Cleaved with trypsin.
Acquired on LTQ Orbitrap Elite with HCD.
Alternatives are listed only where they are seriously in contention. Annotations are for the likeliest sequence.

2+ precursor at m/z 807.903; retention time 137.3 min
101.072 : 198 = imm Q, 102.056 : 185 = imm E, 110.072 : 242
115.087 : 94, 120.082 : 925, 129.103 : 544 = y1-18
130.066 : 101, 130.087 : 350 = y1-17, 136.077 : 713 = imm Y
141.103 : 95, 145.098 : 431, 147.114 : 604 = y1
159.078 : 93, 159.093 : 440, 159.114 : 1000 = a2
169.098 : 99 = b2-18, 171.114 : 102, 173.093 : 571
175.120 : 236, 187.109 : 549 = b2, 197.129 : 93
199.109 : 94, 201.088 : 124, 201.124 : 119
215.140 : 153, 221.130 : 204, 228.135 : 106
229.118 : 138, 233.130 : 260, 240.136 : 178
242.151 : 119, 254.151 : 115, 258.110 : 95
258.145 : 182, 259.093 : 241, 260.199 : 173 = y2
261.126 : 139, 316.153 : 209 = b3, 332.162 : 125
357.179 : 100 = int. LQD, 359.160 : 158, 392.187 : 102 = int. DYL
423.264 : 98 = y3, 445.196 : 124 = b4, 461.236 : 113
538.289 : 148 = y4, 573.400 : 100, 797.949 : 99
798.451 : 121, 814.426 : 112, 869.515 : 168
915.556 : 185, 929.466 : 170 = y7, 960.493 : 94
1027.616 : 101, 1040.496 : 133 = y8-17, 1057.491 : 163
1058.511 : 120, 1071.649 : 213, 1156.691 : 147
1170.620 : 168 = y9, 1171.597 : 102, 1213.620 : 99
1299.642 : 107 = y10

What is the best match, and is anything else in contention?
SVEELQDYLDYLK
Reliability: secure, 99%

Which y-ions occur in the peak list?
y1, y2, y3, y4, y7, y9 and y10.

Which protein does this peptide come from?
Snl1p (SNL1, Q59NB3), residues 18 to 30.